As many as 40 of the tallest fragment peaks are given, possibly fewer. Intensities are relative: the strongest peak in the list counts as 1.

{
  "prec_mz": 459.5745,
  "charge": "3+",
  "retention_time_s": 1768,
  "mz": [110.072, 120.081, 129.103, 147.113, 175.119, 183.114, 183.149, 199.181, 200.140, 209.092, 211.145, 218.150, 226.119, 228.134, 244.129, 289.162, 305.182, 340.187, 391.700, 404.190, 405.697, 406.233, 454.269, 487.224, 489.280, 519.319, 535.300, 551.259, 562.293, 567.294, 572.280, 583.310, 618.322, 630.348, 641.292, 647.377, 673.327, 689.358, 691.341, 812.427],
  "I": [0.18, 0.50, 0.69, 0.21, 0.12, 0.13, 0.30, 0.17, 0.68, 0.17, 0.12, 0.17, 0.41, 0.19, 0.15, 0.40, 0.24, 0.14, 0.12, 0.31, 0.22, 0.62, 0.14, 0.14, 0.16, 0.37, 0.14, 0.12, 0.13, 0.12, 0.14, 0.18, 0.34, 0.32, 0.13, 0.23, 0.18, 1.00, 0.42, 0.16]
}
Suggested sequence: DKPIEM(ox)QLTSAK (prob. 99%)
Calculated monoisotopic mass: 1375.7017 Da
Intensity explained: 46%
Backbone bonds with an ion: 9 of 11
Protein match: Armadillo repeat-containing protein 8 (ARMC8, Q8IUR7)
Precursor neutral mass: 1375.702 Da
Residues whose order the peaks leave open: D1-K2, P3-I4
Peak annotations: {"147.113": "y1", "218.150": "y2", "305.182": "y3", "406.233": "y4", "519.319": "y5", "647.377": "y6", "567.294": "y10^2", "244.129": "b2", "454.269": "b4", "583.310": "b5", "129.103": "y1-H2O", "200.140": "y2-H2O", "630.348": "y6-NH3", "535.300": "y10-CH4SO^2", "226.119": "b2-H2O", "340.187": "int PIE", "487.224": "int PIEM(ox)"}

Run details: The sample material stems from Homo sapiens. Enzyme used for proteolysis: trypsin. How were the ions fragmented? By HCD.